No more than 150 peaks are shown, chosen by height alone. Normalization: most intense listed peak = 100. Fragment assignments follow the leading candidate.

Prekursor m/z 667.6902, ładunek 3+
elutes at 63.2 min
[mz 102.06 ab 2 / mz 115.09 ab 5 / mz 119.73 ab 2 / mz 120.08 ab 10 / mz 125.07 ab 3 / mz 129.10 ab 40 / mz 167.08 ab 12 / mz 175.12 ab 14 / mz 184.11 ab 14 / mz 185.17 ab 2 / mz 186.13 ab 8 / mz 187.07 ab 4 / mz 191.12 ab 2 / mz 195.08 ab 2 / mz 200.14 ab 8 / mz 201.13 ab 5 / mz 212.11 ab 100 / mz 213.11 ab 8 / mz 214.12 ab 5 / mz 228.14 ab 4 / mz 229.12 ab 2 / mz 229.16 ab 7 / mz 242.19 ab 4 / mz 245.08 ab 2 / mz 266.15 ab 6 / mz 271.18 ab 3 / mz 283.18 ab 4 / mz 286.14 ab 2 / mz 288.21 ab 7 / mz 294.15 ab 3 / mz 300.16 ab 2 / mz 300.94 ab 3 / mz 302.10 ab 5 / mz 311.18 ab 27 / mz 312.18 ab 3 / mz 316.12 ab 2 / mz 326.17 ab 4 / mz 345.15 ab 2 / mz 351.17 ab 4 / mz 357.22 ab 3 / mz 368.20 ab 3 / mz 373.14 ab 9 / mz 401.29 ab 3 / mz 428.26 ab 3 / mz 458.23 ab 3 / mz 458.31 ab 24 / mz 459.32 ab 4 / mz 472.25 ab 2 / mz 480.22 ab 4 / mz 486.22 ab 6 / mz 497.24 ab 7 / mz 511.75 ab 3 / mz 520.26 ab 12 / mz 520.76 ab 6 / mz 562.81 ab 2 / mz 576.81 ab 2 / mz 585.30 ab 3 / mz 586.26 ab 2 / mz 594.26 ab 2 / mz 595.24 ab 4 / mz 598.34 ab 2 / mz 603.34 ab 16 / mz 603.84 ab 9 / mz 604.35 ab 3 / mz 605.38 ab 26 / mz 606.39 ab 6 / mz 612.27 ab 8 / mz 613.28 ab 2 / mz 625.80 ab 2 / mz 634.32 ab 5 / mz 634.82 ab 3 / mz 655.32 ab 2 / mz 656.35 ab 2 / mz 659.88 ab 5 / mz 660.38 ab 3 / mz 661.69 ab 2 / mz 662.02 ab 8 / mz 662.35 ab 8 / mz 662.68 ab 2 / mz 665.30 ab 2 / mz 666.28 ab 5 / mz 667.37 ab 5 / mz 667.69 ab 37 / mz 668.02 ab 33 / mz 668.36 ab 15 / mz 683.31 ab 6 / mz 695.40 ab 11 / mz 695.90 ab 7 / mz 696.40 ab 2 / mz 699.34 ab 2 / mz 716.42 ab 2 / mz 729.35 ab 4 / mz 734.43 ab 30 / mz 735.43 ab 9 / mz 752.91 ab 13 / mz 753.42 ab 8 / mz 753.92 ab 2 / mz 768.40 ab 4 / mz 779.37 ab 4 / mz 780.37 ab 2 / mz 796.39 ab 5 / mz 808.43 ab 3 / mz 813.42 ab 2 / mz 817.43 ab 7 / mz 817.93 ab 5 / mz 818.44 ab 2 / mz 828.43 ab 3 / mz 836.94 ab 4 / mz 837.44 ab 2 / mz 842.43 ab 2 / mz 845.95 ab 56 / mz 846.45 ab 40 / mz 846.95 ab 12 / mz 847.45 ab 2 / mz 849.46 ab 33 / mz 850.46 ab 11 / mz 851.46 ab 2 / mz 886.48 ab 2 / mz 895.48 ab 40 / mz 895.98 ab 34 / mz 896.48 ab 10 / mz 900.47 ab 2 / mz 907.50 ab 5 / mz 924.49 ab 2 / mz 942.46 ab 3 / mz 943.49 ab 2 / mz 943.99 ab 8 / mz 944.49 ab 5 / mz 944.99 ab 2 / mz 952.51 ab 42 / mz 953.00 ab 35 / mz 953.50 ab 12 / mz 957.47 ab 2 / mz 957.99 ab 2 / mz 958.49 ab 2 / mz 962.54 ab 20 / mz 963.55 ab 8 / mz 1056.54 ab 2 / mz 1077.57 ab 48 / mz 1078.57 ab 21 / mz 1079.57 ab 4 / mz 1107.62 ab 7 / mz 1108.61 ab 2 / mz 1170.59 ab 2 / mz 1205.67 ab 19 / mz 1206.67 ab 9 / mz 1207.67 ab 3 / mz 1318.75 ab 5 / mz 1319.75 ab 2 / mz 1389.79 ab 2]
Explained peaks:
175.12	y1
288.21	y2
401.29	y3
458.31	y4
605.38	y5
734.43	y6
849.46	y7
962.54	y8
1077.57	y9
1205.67	y10
603.34	y10²⁺
1318.75	y11
659.88	y11²⁺
1389.79	y12
695.40	y12²⁺
752.91	y13²⁺
817.43	y14²⁺
845.95	y15²⁺
895.48	y16²⁺
952.51	y17²⁺
212.11	b2
311.18	b3
368.20	b4
497.24	b5
612.27	b6
683.31	b7
796.39	b8
924.49	b9
520.26	b10²⁺
576.81	b11²⁺
634.32	b12²⁺
271.18	y2-NH3
716.42	y6-H2O
808.43	y14-H2O²⁺
836.94	y15-H2O²⁺
886.48	y16-H2O²⁺
943.49	y17-H2O²⁺
943.99	y17-NH3²⁺
195.08	b2-NH3
294.15	b3-NH3
351.17	b4-NH3
480.22	b5-NH3
594.26	b6-H2O
595.24	b6-NH3
665.30	b7-H2O
779.37	b8-NH3
511.75	b10-NH3²⁺
625.80	b12-NH3²⁺
184.11	a2
283.18	a3
655.32	a7
768.40	a8
661.69	p-H2O³⁺
662.02	p-NH3³⁺
667.69	p³⁺
186.13	int. NV-CO
187.07	int. GE
201.13	int. DL-CO
214.12	int. NV
229.12	int. DL
242.19	int. LK
245.08	int. ED
286.14	int. VGE
300.16	int. DAL
302.10	int. GED
316.12	int. EDA
357.22	int. LKD
373.14	int. GEDA
428.26	int. DALK
472.25	int. KDLD
102.06	imm(E)
120.08	imm(F)
213.11	b2 13C
312.18	b3 13C
459.32	y4 13C
520.76	b10²⁺ 13C
603.84	y10²⁺ 13C
606.39	y5 13C
613.28	b6 13C
634.82	b12²⁺ 13C
660.38	y11²⁺ 13C
662.35	p-NH3³⁺ 13C
662.68	p-NH3³⁺ 13C2
668.02	p³⁺ 13C
668.36	p³⁺ 13C2
695.90	y12²⁺ 13C
696.40	y12²⁺ 13C2
735.43	y6 13C
753.42	y13²⁺ 13C
753.92	y13²⁺ 13C2
780.37	b8-NH3 13C
817.93	y14²⁺ 13C
837.44	y15-H2O²⁺ 13C
846.45	y15²⁺ 13C
846.95	y15²⁺ 13C2
847.45	y15²⁺ 13C3
850.46	y7 13C
851.46	y7 13C2
895.98	y16²⁺ 13C
896.48	y16²⁺ 13C2
944.49	y17-NH3²⁺ 13C
944.99	y17-NH3²⁺ 13C2
953.00	y17²⁺ 13C
953.50	y17²⁺ 13C2
963.55	y8 13C
1078.57	y9 13C
1079.57	y9 13C2
1206.67	y10 13C
1207.67	y10 13C2
1319.75	y11 13C
Possible peptides:
1. PNVGEDALKDLDEFGIIR [near certain, 99%]
Theoretical neutral mass: 2000.0215 Da; Protein: DNA-directed RNA polymerase subunit beta (rpoB, A0AAW8RC42); Species: Carnobacterium divergens; Precursor neutral mass: 2000.049 Da; Peptide ends: one end was not made by the enzyme; Stretches of unproven order: none

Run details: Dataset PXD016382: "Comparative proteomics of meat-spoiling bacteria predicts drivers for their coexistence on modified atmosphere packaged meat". The sample: material: bacterial cells; medium: meat simulation medium; time: exponential growth phase. Cleavage enzyme: trypsin. The peptide ions were fragmented by HCD; the mass spectrometer was Q Exactive HF-X.